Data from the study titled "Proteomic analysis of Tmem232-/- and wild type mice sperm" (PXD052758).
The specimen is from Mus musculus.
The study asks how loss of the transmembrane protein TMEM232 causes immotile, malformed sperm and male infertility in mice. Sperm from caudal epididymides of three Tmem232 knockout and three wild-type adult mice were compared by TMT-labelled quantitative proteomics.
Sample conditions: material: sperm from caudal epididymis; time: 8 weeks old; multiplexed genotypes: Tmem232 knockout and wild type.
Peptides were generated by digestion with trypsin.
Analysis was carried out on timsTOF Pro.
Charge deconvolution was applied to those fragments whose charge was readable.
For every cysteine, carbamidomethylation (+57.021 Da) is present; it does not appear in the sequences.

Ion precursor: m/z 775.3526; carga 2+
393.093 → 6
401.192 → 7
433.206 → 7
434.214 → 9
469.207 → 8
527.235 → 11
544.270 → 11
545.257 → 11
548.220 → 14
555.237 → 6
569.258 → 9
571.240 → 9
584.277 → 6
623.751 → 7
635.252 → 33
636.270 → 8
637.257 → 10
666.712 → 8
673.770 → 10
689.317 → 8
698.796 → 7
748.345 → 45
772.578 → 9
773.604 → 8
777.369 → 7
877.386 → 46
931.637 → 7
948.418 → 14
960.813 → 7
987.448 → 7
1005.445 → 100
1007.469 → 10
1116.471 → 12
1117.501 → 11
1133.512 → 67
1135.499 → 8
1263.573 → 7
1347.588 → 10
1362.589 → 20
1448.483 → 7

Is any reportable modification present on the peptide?
Yes: deamidation on N11.

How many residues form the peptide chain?
Residues: 14.

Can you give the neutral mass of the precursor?
Evaluating 2 × (m/z − 1.00728) gives 1548.691 Da.

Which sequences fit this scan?
1) SVTEQGAELSN[+0.9840]EER (0.98)

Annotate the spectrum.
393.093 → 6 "unknown"
401.192 → 7 "unknown"
433.206 → 7 "y3"
434.214 → 9 "unknown"
469.207 → 8 "unknown"
527.235 → 11 "unknown"
544.270 → 11 "unknown"
545.257 → 11 "b5"
548.220 → 14 "y4"
555.237 → 6 "unknown"
569.258 → 9 "unknown"
571.240 → 9 "unknown"
584.277 → 6 "b6-H2O"
623.751 → 7 "unknown"
635.252 → 33 "y5"
636.270 → 8 "unknown"
637.257 → 10 "unknown"
666.712 → 8 "unknown"
673.770 → 10 "unknown"
689.317 → 8 "unknown"
698.796 → 7 "unknown"
748.345 → 45 "y6"
772.578 → 9 "unknown"
773.604 → 8 "unknown"
777.369 → 7 "unknown"
877.386 → 46 "y7"
931.637 → 7 "unknown"
948.418 → 14 "y8"
960.813 → 7 "unknown"
987.448 → 7 "y9-H2O"
1005.445 → 100 "y9"
1007.469 → 10 "unknown"
1116.471 → 12 "y10-NH3"
1117.501 → 11 "b11"
1133.512 → 67 "y10"
1135.499 → 8 "unknown"
1263.573 → 7 "unknown"
1347.588 → 10 "unknown"
1362.589 → 20 "unknown"
1448.483 → 7 "unknown"

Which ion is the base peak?
At m/z 1005.445: y9, corresponding to the last 9 residues (GAELSNEER), charge 1+.